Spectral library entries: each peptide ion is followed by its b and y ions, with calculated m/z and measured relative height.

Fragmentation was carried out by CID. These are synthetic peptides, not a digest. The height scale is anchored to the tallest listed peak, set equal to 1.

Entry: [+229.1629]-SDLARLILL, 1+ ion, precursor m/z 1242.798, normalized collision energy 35
432.229 0.050 [b2]
545.313 0.030 [b3]
616.350 0.060 [b4]
627.455 0.020 [y5]
698.492 0.110 [y6]
772.451 0.150 [b5]
811.576 1.000 [y7]
885.536 0.060 [b6]
926.603 0.060 [y8]
998.620 0.240 [b7]
1111.704 0.530 [b8]

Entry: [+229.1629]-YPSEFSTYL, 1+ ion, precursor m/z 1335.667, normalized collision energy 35
393.234 0.110 [b1]
490.286 0.060 [b2]
577.318 0.060 [b3]
630.313 0.010 [y5]
706.361 0.450 [b4]
759.356 0.010 [y6]
846.388 0.060 [y7]
853.429 0.430 [b5]
940.461 0.410 [b6]
943.441 0.420 [y8]
1041.509 0.610 [b7]
1204.572 1.000 [b8]

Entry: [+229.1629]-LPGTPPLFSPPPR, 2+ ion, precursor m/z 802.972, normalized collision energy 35
343.254 0.350 [b1]
466.277 0.080 [y4]
497.328 0.020 [b3]
504.287 0.070 [y9 2+]
553.309 0.030 [y5]
554.811 0.030 [y10 2+]
598.376 0.130 [b4]
631.848 0.030 [y12 2+]
700.378 0.030 [y6]
905.566 0.010 [b7]
910.515 0.040 [y8]
1007.567 0.260 [y9]
1052.634 0.020 [b8]
1108.615 0.020 [y10]
1139.666 0.070 [b9]
1165.636 0.020 [y11]
1262.689 1.000 [y12]